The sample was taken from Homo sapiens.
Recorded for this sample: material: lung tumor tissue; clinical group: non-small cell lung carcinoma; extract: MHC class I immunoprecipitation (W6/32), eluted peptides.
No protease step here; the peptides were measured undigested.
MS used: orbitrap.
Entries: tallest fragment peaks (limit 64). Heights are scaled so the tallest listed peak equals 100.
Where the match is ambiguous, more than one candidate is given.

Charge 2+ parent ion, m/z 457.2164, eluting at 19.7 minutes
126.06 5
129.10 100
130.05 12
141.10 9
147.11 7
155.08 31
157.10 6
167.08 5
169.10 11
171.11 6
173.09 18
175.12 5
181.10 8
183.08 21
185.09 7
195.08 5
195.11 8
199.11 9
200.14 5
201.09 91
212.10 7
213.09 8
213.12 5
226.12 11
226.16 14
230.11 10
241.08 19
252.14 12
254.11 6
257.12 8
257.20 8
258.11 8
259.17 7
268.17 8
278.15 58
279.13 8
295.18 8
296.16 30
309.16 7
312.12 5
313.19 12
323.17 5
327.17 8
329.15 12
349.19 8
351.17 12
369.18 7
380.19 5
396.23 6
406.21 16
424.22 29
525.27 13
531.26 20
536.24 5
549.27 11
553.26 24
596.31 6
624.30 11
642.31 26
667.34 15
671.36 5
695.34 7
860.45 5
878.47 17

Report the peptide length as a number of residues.
9 amino acid residues.

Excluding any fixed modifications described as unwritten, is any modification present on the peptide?
Negative.

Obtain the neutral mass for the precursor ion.
By the relation M = (m/z − 1.00728) × 2, M is 912.418 Da.

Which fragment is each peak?
642.31	y6
201.09	b2
369.18	b4
695.34	b7
329.15	y3-H2O
624.30	y6-H2O
183.08	b2-H2O
254.11	b3-H2O
351.17	b4-H2O
549.27	b6-H2O
173.09	a2
667.34	a7
278.15	int. PPT-H2O
296.16	int. PPT
309.16	int. PTQ-H2O
327.17	int. PTQ
424.22	int. PPTQ
553.26	int. PPTQE

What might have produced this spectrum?
EAAPPTQEA - 99%

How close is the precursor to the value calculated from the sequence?
The error is -0.7 ppm, given a calculated m/z of 457.2167.